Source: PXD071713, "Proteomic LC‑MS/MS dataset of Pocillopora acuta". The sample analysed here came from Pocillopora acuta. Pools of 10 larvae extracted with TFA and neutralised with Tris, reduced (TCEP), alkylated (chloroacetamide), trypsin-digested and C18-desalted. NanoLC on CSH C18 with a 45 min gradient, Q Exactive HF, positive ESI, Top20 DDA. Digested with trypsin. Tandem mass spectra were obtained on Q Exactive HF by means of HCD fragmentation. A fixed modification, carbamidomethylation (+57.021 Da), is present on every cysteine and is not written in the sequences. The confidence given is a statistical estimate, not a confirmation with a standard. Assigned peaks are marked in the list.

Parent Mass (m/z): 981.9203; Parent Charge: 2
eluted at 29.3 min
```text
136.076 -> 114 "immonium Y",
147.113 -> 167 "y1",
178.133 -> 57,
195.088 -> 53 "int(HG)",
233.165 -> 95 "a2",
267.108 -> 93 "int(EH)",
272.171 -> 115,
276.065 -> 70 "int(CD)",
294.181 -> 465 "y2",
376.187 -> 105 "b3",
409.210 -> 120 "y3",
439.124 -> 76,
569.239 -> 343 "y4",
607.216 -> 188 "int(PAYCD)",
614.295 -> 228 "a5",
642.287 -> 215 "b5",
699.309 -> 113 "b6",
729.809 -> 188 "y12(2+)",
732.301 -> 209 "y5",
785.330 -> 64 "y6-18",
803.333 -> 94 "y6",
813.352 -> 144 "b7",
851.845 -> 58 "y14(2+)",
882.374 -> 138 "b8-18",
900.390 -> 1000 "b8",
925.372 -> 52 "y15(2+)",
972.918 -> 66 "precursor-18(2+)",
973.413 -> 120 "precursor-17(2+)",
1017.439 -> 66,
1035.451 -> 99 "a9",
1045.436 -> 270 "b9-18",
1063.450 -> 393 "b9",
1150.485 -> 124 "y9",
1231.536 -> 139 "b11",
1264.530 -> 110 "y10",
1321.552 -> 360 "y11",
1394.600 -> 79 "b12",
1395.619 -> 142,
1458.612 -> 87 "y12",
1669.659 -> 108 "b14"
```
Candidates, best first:
- LFDEHGNSYPAYCDFK | 0.99
Modifications: only the fixed ones | Calculated mass: 1961.8254 Da | Precursor error: +0.3 ppm | Cleavages seen: 15 of 15 | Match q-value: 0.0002